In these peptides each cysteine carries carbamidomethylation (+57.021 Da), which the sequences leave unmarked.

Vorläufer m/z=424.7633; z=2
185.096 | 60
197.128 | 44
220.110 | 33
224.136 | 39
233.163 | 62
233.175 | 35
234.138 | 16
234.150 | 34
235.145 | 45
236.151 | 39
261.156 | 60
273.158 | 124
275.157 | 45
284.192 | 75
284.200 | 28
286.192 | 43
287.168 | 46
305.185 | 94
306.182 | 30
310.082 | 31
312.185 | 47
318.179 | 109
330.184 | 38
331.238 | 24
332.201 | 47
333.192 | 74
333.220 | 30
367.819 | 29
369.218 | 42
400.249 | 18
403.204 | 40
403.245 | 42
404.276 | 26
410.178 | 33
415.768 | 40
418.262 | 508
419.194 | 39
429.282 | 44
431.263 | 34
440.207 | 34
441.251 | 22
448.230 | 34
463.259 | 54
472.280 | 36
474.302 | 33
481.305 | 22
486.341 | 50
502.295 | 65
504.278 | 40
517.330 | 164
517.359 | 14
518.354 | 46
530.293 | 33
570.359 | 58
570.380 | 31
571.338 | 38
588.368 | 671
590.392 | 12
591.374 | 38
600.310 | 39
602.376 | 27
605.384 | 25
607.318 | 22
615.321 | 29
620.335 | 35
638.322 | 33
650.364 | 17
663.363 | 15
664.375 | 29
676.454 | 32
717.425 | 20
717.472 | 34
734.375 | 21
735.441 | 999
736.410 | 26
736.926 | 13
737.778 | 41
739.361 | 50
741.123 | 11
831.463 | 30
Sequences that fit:
#1 IFAVIASK (99%)
PTMs: none; Molecular formula: C41H69N9O10; Calculated mass: 847.5167 Da; Cleavages seen: 5 of 7; Precursor neutral mass: 847.512 Da; Peptide ends: one end was not made by the enzyme; Stretches of unproven order: A6-K8
Labelled peaks: 233.163 (a2+), 261.156 (b2+), 287.168 (y3-H2O+), 305.185 (y3+), 318.179 (FAV internal), 332.201 (b3+), 400.249 (y4-H2O+), 415.768 (parent-H2O++), 418.262 (y4+), 431.263 (b4+), 517.330 (y5+), 570.359 (y6-H2O+), 571.338 (y6-NH3+), 588.368 (y6+), 717.425 (y7-H2O+), 735.441 (y7+)

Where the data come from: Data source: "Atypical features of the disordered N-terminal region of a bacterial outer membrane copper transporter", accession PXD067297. The sample under study is from Caulobacter vibrioides NA1000. Recorded for this sample: strain: NA1000; medium: PYE. Proteins were digested with trypsin. Instrument used: timsTOF Pro.